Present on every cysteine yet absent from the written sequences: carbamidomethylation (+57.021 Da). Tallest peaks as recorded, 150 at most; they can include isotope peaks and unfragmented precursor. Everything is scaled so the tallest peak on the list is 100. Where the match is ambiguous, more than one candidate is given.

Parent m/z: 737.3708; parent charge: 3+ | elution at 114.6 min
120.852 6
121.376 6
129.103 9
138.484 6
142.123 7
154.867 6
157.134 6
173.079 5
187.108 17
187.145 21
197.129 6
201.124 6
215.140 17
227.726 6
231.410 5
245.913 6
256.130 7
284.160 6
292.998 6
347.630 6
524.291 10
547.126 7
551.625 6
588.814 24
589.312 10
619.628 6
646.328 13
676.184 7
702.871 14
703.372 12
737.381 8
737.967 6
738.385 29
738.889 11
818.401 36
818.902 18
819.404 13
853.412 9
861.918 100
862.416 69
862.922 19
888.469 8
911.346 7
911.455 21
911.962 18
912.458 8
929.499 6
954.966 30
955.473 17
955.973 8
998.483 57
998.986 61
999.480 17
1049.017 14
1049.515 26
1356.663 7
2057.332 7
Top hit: LTSSVSCALDEAAAALTRMRS (99%)
Precursor error: +3.4 ppm
Share of listed intensity explained: 77%
Bond coverage: 10 of 20
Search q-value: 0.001
Observed mass: 2209.091 Da
Termini: one end was not made by the enzyme
Stretches of unproven order: C7-A8, A12-S21
Interpreted peaks:
524.291	y10 2+
588.814	y11 2+
646.328	y12 2+
702.871	y13 2+
818.401	y15 2+
861.918	y16 2+
911.455	y17 2+
954.966	y18 2+
998.483	y19 2+
1049.017	y20 2+
215.140	b2
888.469	y8-NH3
853.412	y16-NH3 2+
197.129	b2-H2O
284.160	b3-H2O
187.145	a2
187.108	internal SV
589.312	y11 2+ isotope
703.372	y13 2+ isotope
818.902	y15 2+ isotope
819.404	y15 2+ 2nd isotope
862.416	y16 2+ isotope
862.922	y16 2+ 2nd isotope
911.962	y17 2+ isotope
912.458	y17 2+ 2nd isotope
955.473	y18 2+ isotope
955.973	y18 2+ 2nd isotope
998.986	y19 2+ isotope
999.480	y19 2+ 2nd isotope
1049.515	y20 2+ isotope

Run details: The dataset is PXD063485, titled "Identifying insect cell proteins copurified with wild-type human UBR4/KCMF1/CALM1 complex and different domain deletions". Sample source (organism): Trichoplusia ni. Sample conditions: strain: High Five cells; material: purified recombinant human UBR4/KCMF1/CALM1 complex with copurified insect proteins; extract: HisTrap affinity and size-exclusion purification. Enzymatic digestion was performed using Asp-N. These are HCD spectra acquired on Orbitrap Exploris 480.